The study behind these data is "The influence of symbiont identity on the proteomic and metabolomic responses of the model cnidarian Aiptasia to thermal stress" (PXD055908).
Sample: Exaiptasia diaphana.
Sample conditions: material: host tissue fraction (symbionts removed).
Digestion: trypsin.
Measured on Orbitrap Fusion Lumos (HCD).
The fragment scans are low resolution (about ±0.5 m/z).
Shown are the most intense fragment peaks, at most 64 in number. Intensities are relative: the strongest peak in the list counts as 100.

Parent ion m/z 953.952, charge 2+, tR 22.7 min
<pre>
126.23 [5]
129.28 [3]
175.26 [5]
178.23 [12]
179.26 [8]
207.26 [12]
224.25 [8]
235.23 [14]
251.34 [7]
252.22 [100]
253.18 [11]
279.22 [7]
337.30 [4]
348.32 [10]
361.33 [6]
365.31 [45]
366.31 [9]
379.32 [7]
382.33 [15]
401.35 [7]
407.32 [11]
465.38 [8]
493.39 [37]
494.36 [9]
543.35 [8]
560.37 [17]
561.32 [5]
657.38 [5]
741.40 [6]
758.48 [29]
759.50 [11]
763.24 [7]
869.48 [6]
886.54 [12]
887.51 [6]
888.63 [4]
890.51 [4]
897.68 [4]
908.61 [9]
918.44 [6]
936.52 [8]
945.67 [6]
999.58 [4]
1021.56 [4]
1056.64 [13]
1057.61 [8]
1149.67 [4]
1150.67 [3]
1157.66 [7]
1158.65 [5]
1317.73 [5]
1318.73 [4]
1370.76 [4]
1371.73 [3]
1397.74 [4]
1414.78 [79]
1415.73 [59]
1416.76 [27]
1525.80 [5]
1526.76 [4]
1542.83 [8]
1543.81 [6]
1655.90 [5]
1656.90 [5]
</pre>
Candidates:
#1 (cam)-GHLQPC(cam)TGIQPTPQC(cam)R (low, 55%)
#2 GH(cam)LQPC(cam)TGIQPTPQC(cam)R (very low, 15%)
Measured neutral mass: 1905.889 Da
Peak identities, assuming the first:
175.26 → y1
224.25 → a2
235.23 → b2-NH3
252.22 → b2
337.30 → a3
348.32 → b3-NH3
365.31 → b3
366.31 → b3 M+1
465.38 → a4
493.39 → b4
494.36 → b4 M+1
543.35 → y4-NH3
560.37 → y4
561.32 → y4 M+1
741.40 → y6-NH3
758.48 → y6
759.50 → y6 M+1
869.48 → y7-NH3
886.54 → y7
887.51 → y7 M+1
890.51 → b8-H2O
908.61 → b8
999.58 → y8
1021.56 → b9
1056.64 → y9
1057.61 → y9 M+1
1149.67 → b10
1150.67 → b10 M+1
1157.66 → y10
1158.65 → y10 M+1
1317.73 → y11
1318.73 → y11 M+1
1397.74 → y12-NH3
1414.78 → y12
1415.73 → y12 M+1
1525.80 → y13-NH3
1526.76 → y13-NH3 M+1
1542.83 → y13
1543.81 → y13 M+1
1655.90 → y14
1656.90 → y14 M+1